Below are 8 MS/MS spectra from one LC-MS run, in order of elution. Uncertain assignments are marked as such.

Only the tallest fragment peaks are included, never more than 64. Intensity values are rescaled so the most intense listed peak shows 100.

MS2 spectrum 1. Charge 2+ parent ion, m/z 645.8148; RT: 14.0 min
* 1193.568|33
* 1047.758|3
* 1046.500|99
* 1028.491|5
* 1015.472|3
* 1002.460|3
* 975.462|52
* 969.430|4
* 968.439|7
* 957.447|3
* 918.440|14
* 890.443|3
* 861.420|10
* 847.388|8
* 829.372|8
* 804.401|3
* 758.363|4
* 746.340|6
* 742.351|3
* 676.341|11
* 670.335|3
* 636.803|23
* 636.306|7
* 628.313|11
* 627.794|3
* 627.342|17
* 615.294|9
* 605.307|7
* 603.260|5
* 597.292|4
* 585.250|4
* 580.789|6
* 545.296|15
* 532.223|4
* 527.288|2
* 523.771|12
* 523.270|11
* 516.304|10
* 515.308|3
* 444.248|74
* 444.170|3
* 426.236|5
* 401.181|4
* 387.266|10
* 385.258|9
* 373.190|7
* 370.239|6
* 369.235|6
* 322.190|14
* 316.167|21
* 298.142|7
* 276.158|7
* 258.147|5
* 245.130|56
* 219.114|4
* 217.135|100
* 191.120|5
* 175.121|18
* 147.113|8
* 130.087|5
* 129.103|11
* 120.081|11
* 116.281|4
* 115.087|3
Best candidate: PFAGGGQMTPAEK 0.99
Modifications: none
Mass error: +5.9 ppm
Bonds covered: 11 of 12
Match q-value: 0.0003
Neutral mass: 1289.615 Da
Order taken from the database: P10-A11
What each peak is:
* 1193.568|33 y(12)
* 1047.758|3 ?
* 1046.500|99 y(11)
* 1028.491|5 y(11)-H2O
* 1015.472|3 b(11)
* 1002.460|3 ?
* 975.462|52 y(10)
* 969.430|4 ?
* 968.439|7 ?
* 957.447|3 y(10)-H2O
* 918.440|14 y(9)
* 890.443|3 ?
* 861.420|10 y(8)
* 847.388|8 b(9)
* 829.372|8 b(9)-H2O
* 804.401|3 y(7)
* 758.363|4 ?
* 746.340|6 b(8)
* 742.351|3 ?
* 676.341|11 y(6)
* 670.335|3 ?
* 636.803|23 precursor-H2O++
* 636.306|7 ?
* 628.313|11 ?
* 627.794|3 ?
* 627.342|17 ?
* 615.294|9 b(7)
* 605.307|7 ?
* 603.260|5 ?
* 597.292|4 y(12)++
* 585.250|4 ?
* 580.789|6 ?
* 545.296|15 y(5)
* 532.223|4 ?
* 527.288|2 y(5)-H2O
* 523.771|12 ?
* 523.270|11 ?
* 516.304|10 ?
* 515.308|3 ?
* 444.248|74 y(4)
* 444.170|3 ?
* 426.236|5 y(4)-H2O
* 401.181|4 ?
* 387.266|10 ?
* 385.258|9 ?
* 373.190|7 b(4)
* 370.239|6 ?
* 369.235|6 ?
* 322.190|14 ?
* 316.167|21 b(3)
* 298.142|7 int PAE
* 276.158|7 y(2)
* 258.147|5 y(2)-H2O
* 245.130|56 b(2)
* 219.114|4 int FA
* 217.135|100 a(2)
* 191.120|5 int FA-CO
* 175.121|18 ?
* 147.113|8 y(1)
* 130.087|5 y(1)-NH3
* 129.103|11 y(1)-H2O
* 120.081|11 immonium F
* 116.281|4 ?
* 115.087|3 ?

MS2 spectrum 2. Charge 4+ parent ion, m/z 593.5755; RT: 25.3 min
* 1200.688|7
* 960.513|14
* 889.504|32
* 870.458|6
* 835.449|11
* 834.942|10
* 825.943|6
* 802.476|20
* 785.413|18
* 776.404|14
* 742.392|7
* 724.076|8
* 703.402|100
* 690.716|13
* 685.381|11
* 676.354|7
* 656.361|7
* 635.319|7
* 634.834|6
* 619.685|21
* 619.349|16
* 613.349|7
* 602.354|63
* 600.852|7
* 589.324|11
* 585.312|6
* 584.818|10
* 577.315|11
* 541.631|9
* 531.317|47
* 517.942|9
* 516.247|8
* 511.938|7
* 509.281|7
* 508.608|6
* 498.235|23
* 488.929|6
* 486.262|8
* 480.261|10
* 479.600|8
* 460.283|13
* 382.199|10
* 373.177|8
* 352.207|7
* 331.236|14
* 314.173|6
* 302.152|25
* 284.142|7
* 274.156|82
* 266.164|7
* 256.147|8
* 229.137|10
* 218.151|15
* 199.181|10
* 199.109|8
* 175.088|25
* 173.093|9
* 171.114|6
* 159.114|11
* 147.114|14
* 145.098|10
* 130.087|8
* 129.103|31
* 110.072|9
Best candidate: W(ox)VVDHKDFKPTLSVTAAELAK 0.75
Neutral mass: 2370.273 Da
What each peak is:
* 1200.688|7 y(12)
* 960.513|14 ?
* 889.504|32 y(9)
* 870.458|6 ?
* 835.449|11 b(14)++ iso1
* 834.942|10 b(14)++
* 825.943|6 b(14)-H2O++
* 802.476|20 y(8)
* 785.413|18 b(13)++
* 776.404|14 b(13)-H2O++
* 742.392|7 b(20)+++
* 724.076|8 ?
* 703.402|100 y(7)
* 690.716|13 y(19)+++
* 685.381|11 y(7)-H2O
* 676.354|7 b(11)-H2O++
* 656.361|7 ?
* 635.319|7 ?
* 634.834|6 b(10)++
* 619.685|21 y(17)+++ iso1
* 619.349|16 y(17)+++
* 613.349|7 ?
* 602.354|63 y(6)
* 600.852|7 y(12)++
* 589.324|11 precursor-NH3++++
* 585.312|6 ?
* 584.818|10 ?
* 577.315|11 ?
* 541.631|9 ?
* 531.317|47 y(5)
* 517.942|9 ?
* 516.247|8 b(4)
* 511.938|7 ?
* 509.281|7 ?
* 508.608|6 ?
* 498.235|23 b(4)-H2O
* 488.929|6 ?
* 486.262|8 ?
* 480.261|10 int VDHK
* 479.600|8 ?
* 460.283|13 y(4)
* 382.199|10 b(6)-H2O++
* 373.177|8 ?
* 352.207|7 y(7)++
* 331.236|14 y(3)
* 314.173|6 int VVD
* 302.152|25 b(2)
* 284.142|7 b(2)-H2O
* 274.156|82 a(2)
* 266.164|7 y(5)++
* 256.147|8 ?
* 229.137|10 ?
* 218.151|15 y(2)
* 199.181|10 ?
* 199.109|8 int PT
* 175.088|25 a(1)
* 173.093|9 int TA
* 171.114|6 int PT-CO
* 159.114|11 ?
* 147.114|14 y(1)
* 145.098|10 int TA-CO
* 130.087|8 y(1)-NH3
* 129.103|31 y(1)-H2O
* 110.072|9 immonium H

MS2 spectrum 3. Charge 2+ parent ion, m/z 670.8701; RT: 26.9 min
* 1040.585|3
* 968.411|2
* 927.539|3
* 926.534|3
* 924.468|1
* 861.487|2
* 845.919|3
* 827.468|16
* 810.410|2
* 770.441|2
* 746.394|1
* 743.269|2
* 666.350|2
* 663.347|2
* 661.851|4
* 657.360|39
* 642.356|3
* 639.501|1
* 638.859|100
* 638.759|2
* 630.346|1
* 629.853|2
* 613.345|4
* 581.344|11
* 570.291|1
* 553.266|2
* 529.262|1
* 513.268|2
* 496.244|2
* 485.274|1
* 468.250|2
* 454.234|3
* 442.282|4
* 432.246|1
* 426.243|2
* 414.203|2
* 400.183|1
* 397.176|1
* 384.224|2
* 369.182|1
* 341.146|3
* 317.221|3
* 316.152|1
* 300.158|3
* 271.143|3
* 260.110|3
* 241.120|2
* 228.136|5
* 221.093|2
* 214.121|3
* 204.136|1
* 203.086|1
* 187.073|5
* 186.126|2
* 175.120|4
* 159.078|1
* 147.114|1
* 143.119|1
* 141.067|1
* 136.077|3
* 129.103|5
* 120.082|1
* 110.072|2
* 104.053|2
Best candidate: GEINVGIPGADIGK at M+1 0.99
Modifications: none
Bonds covered: 10 of 13
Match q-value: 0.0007
Neutral mass: 1339.726 Da (M+1 peak)
Order taken from the database: G1-E2, P8-A10
What each peak is:
* 1040.585|3 y(11)
* 968.411|2 ?
* 927.539|3 y(10) iso1
* 926.534|3 y(10)
* 924.468|1 ?
* 861.487|2 ?
* 845.919|3 ?
* 827.468|16 y(9)
* 810.410|2 ?
* 770.441|2 y(8)
* 746.394|1 ?
* 743.269|2 ?
* 666.350|2 b(7)-NH3
* 663.347|2 ?
* 661.851|4 precursor-NH3++
* 657.360|39 y(7)
* 642.356|3 ?
* 639.501|1 ?
* 638.859|100 ?
* 638.759|2 ?
* 630.346|1 ?
* 629.853|2 ?
* 613.345|4 ?
* 581.344|11 ?
* 570.291|1 b(6)
* 553.266|2 b(6)-NH3
* 529.262|1 ?
* 513.268|2 b(5)
* 496.244|2 b(5)-NH3
* 485.274|1 y(5)-H2O
* 468.250|2 ?
* 454.234|3 int PGADI
* 442.282|4 ?
* 432.246|1 y(4)
* 426.243|2 ?
* 414.203|2 b(4)
* 400.183|1 ?
* 397.176|1 b(4)-NH3
* 384.224|2 int INVG
* 369.182|1 ?
* 341.146|3 int PGAD
* 317.221|3 y(3)
* 316.152|1 ?
* 300.158|3 b(3)
* 271.143|3 int NVG
* 260.110|3 ?
* 241.120|2 ?
* 228.136|5 ?
* 221.093|2 ?
* 214.121|3 ?
* 204.136|1 y(2)
* 203.086|1 ?
* 187.073|5 b(2)
* 186.126|2 y(2)-H2O
* 175.120|4 ?
* 159.078|1 a(2)
* 147.114|1 y(1)
* 143.119|1 ?
* 141.067|1 ?
* 136.077|3 ?
* 129.103|5 y(1)-H2O
* 120.082|1 ?
* 110.072|2 ?
* 104.053|2 ?

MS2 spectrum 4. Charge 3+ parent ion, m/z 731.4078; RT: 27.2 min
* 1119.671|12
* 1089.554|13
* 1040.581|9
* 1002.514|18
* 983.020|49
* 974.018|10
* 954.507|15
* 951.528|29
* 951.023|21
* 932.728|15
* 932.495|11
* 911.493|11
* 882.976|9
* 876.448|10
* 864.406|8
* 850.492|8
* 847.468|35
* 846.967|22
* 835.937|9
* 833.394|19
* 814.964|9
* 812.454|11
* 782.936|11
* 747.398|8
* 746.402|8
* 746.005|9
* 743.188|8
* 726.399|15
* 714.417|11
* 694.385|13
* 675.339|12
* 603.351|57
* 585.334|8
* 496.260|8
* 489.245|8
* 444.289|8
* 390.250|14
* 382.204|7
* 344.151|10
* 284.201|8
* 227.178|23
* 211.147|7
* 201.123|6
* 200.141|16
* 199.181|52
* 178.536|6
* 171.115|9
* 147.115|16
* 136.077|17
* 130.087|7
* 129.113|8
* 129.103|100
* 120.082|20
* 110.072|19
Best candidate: ILGSGAGALGQM(ox)YGLSRVPTVK at M+1 0.90
Modifications: oxidation on M12
Bonds covered: 8 of 21
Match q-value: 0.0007
Neutral mass: 2191.202 Da (M+1 peak)
Order taken from the database: S4-A6, G7-A8, G10-M12, Y13-V18, P19-V21
What each peak is:
* 1119.671|12 y(10)
* 1089.554|13 ?
* 1040.581|9 ?
* 1002.514|18 ?
* 983.020|49 y(20)++
* 974.018|10 y(20)-H2O++
* 954.507|15 y(19)++
* 951.528|29 y(20)-CH4SO++ iso1
* 951.023|21 y(20)-CH4SO++
* 932.728|15 ?
* 932.495|11 ?
* 911.493|11 ?
* 882.976|9 ?
* 876.448|10 ?
* 864.406|8 ?
* 850.492|8 ?
* 847.468|35 y(16)++ iso1
* 846.967|22 y(16)++
* 835.937|9 ?
* 833.394|19 ?
* 814.964|9 y(16)-CH4SO++
* 812.454|11 ?
* 782.936|11 y(14)++
* 747.398|8 ?
* 746.402|8 ?
* 746.005|9 ?
* 743.188|8 ?
* 726.399|15 y(13)++
* 714.417|11 ?
* 694.385|13 ?
* 675.339|12 ?
* 603.351|57 ?
* 585.334|8 ?
* 496.260|8 ?
* 489.245|8 ?
* 444.289|8 y(4)
* 390.250|14 ?
* 382.204|7 ?
* 344.151|10 ?
* 284.201|8 b(3)
* 227.178|23 b(2)
* 211.147|7 ?
* 201.123|6 ?
* 200.141|16 ?
* 199.181|52 a(2)
* 178.536|6 ?
* 171.115|9 ?
* 147.115|16 y(1)
* 136.077|17 immonium Y
* 130.087|7 y(1)-NH3
* 129.113|8 ?
* 129.103|100 y(1)-H2O
* 120.082|20 ?
* 110.072|19 ?

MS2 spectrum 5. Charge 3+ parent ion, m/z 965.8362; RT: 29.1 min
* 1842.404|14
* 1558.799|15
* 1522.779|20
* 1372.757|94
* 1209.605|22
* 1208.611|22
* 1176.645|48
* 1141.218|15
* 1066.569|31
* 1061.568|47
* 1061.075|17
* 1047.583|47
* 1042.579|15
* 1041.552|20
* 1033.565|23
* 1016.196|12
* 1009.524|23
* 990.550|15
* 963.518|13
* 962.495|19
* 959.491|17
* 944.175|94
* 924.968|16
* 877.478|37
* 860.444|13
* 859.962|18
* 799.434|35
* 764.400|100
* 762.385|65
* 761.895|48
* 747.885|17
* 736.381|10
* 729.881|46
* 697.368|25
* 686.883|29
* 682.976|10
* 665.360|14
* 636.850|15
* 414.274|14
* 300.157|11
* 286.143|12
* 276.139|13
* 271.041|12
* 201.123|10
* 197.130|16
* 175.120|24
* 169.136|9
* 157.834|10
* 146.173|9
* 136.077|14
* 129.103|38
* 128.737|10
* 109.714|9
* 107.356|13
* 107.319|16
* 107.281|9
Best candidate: ARELVTEYVM(ox)KGEPVEGIIPVTYER at M+1 0.90
Modifications: oxidation on M10
Bonds covered: 13 of 24
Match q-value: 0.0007
Neutral mass: 2894.487 Da (M+1 peak)
Order taken from the database: A1-E7, P14-V15, P20-E24
What each peak is:
* 1842.404|14 ?
* 1558.799|15 y(14)
* 1522.779|20 b(13)
* 1372.757|94 y(12)
* 1209.605|22 b(10) iso1
* 1208.611|22 b(10)
* 1176.645|48 y(10)
* 1141.218|15 ?
* 1066.569|31 ?
* 1061.568|47 b(9)
* 1061.075|17 ?
* 1047.583|47 y(9)
* 1042.579|15 ?
* 1041.552|20 ?
* 1033.565|23 ?
* 1016.196|12 ?
* 1009.524|23 b(18)++
* 990.550|15 y(8)
* 963.518|13 ?
* 962.495|19 b(8)
* 959.491|17 precursor-H2O+++
* 944.175|94 precursor-CH4SO+++
* 924.968|16 ?
* 877.478|37 y(7)
* 860.444|13 y(7)-NH3
* 859.962|18 b(15)++
* 799.434|35 b(7)
* 764.400|100 y(6)
* 762.385|65 ?
* 761.895|48 b(13)++
* 747.885|17 ?
* 736.381|10 ?
* 729.881|46 ?
* 697.368|25 b(12)++
* 686.883|29 y(12)++
* 682.976|10 ?
* 665.360|14 ?
* 636.850|15 ?
* 414.274|14 ?
* 300.157|11 int EGI
* 286.143|12 int VEG
* 276.139|13 int M(ox)K
* 271.041|12 ?
* 201.123|10 int VT
* 197.130|16 int PV
* 175.120|24 y(1)
* 169.136|9 int PV-CO
* 157.834|10 ?
* 146.173|9 ?
* 136.077|14 immonium Y
* 129.103|38 ?
* 128.737|10 ?
* 109.714|9 ?
* 107.356|13 ?
* 107.319|16 ?
* 107.281|9 ?

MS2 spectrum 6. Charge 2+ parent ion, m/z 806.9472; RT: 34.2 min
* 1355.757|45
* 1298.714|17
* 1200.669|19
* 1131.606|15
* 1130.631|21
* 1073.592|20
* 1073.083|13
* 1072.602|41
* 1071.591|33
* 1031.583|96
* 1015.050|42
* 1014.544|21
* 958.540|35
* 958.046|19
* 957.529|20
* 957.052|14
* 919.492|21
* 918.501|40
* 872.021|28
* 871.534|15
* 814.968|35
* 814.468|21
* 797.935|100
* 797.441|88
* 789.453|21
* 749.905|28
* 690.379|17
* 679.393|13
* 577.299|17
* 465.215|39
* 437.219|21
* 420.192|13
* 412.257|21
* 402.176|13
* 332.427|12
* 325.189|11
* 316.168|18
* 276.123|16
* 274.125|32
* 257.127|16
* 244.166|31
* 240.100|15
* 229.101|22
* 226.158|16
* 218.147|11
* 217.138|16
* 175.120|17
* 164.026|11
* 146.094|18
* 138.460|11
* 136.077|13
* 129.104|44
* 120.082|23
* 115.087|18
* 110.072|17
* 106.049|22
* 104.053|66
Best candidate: QQGPAVLEVIETTAR at M+1 0.99
Modifications: none
Bonds covered: 9 of 14
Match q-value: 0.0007
Neutral mass: 1611.880 Da (M+1 peak)
Order taken from the database: P4-A5, E11-A14
What each peak is:
* 1355.757|45 y(13)
* 1298.714|17 y(12)
* 1200.669|19 ?
* 1131.606|15 ?
* 1130.631|21 y(10)
* 1073.592|20 ?
* 1073.083|13 ?
* 1072.602|41 ?
* 1071.591|33 ?
* 1031.583|96 y(9)
* 1015.050|42 ?
* 1014.544|21 y(9)-NH3
* 958.540|35 ?
* 958.046|19 ?
* 957.529|20 ?
* 957.052|14 ?
* 919.492|21 ?
* 918.501|40 y(8)
* 872.021|28 ?
* 871.534|15 ?
* 814.968|35 ?
* 814.468|21 ?
* 797.935|100 precursor-NH3++
* 797.441|88 precursor-H2O++
* 789.453|21 y(7)
* 749.905|28 ?
* 690.379|17 y(6)
* 679.393|13 ?
* 577.299|17 y(5)
* 465.215|39 b(5)-NH3
* 437.219|21 ?
* 420.192|13 ?
* 412.257|21 ?
* 402.176|13 ?
* 332.427|12 ?
* 325.189|11 int GPAV
* 316.168|18 ?
* 276.123|16 ?
* 274.125|32 ?
* 257.127|16 b(2)
* 244.166|31 ?
* 240.100|15 b(2)-NH3
* 229.101|22 ?
* 226.158|16 ?
* 218.147|11 ?
* 217.138|16 ?
* 175.120|17 y(1)
* 164.026|11 ?
* 146.094|18 ?
* 138.460|11 ?
* 136.077|13 ?
* 129.104|44 ?
* 120.082|23 ?
* 115.087|18 ?
* 110.072|17 ?
* 106.049|22 ?
* 104.053|66 ?

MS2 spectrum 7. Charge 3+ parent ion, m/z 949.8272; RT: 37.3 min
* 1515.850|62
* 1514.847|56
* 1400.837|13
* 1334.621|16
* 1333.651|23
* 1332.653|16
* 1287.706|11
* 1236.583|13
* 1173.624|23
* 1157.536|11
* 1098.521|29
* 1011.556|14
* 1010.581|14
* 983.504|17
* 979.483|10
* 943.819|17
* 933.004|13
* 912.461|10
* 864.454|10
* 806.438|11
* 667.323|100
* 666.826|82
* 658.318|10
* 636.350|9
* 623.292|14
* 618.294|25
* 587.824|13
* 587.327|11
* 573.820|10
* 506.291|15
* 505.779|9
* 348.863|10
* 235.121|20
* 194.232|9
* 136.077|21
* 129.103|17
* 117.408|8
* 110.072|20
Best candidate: LGLVRDDLQYILDPHDAYNPSYLR at M+1 0.90
Modifications: none
Bonds covered: 7 of 23
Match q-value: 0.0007
Neutral mass: 2846.460 Da (M+1 peak)
Order taken from the database: L1-Q9, I11-D13, Y18-R24
What each peak is:
* 1515.850|62 b(13) iso1
* 1514.847|56 b(13)
* 1400.837|13 ?
* 1334.621|16 ?
* 1333.651|23 y(11) iso1
* 1332.653|16 y(11)
* 1287.706|11 ?
* 1236.583|13 ?
* 1173.624|23 b(10)
* 1157.536|11 ?
* 1098.521|29 y(9)
* 1011.556|14 ?
* 1010.581|14 b(9)
* 983.504|17 y(8)
* 979.483|10 ?
* 943.819|17 precursor-NH3+++
* 933.004|13 ?
* 912.461|10 y(7)
* 864.454|10 ?
* 806.438|11 b(14)++
* 667.323|100 y(11)++ iso1
* 666.826|82 y(11)++
* 658.318|10 y(11)-NH3++
* 636.350|9 ?
* 623.292|14 ?
* 618.294|25 y(10)++
* 587.824|13 b(10)++ iso1
* 587.327|11 b(10)++
* 573.820|10 ?
* 506.291|15 ?
* 505.779|9 b(9)++
* 348.863|10 ?
* 235.121|20 int PH
* 194.232|9 ?
* 136.077|21 immonium Y
* 129.103|17 ?
* 117.408|8 ?
* 110.072|20 immonium H

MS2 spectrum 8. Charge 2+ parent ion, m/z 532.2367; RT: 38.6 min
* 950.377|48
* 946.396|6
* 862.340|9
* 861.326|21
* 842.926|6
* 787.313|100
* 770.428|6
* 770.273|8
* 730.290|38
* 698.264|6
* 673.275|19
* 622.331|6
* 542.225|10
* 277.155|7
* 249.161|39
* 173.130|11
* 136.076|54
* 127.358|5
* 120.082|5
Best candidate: LYNMADMLA + a sodium ion in place of a proton (+21.982 Da) (site open) 0.90
Neutral mass: 1062.459 Da
What each peak is:
* 950.377|48 y(8)
* 946.396|6 ?
* 862.340|9 ?
* 861.326|21 b(7)
* 842.926|6 ?
* 787.313|100 y(7)
* 770.428|6 ?
* 770.273|8 y(7)-NH3
* 730.290|38 b(6)
* 698.264|6 ?
* 673.275|19 y(6)
* 622.331|6 ?
* 542.225|10 y(5)
* 277.155|7 b(2)
* 249.161|39 a(2)
* 173.130|11 ?
* 136.076|54 immonium Y
* 127.358|5 ?
* 120.082|5 ?

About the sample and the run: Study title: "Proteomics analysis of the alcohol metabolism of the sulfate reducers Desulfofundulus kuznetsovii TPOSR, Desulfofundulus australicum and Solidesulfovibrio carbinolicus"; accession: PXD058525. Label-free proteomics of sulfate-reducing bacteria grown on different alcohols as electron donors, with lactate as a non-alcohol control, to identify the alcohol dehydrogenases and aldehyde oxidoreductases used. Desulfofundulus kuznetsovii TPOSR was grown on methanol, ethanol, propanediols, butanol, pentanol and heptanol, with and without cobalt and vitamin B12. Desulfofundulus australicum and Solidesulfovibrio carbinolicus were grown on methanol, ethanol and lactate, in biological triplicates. The sample: material: cells; genotype: wild type; treatment: electron donor: ethanol; dose: 20 mM; medium: sulfate basal medium with cobalt and vitamin B12; time: mid-exponential phase. Digestion protease: trypsin. Run on Orbitrap Exploris 480, fragmented with HCD.